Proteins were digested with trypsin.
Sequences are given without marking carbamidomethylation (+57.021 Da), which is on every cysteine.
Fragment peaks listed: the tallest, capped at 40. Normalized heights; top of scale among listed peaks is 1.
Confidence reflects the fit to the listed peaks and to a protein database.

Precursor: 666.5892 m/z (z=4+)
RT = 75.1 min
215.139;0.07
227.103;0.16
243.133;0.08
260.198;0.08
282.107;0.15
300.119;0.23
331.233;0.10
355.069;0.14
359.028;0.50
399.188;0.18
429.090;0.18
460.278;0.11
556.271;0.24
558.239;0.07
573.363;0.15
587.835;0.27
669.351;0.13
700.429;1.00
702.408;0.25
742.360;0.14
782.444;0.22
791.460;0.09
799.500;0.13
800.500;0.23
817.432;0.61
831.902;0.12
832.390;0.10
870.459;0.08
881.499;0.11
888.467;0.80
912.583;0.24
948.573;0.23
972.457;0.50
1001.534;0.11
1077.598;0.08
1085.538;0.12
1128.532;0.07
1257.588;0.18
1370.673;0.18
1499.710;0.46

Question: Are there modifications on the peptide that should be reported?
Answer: The answer is no.

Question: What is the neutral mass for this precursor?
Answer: By the relation M = (m/z − 1.00728) × 4, M is 2662.328 Da.

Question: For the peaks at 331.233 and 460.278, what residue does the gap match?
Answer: A residue mass of 129.043, that of glutamate (E), matches the observed gap of 129.045.

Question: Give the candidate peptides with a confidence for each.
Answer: KQLENEKEEELEYLADEIEALK (99%)

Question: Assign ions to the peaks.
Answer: y8 (888.467), y7 (817.432), b16-H2O++ (972.457), b12 (1499.710), y6 (702.408), b9-NH3++ (556.271), b10 (1257.588), b11 (1370.673), y5 (573.363), b6 (742.360), b13++ (831.902), y4 (460.278), y9 (1001.534), y3 (331.233), b7 (870.459), y2 (260.198), int(LE) (243.133), int(LE-CO) (215.139), b9 (1128.532)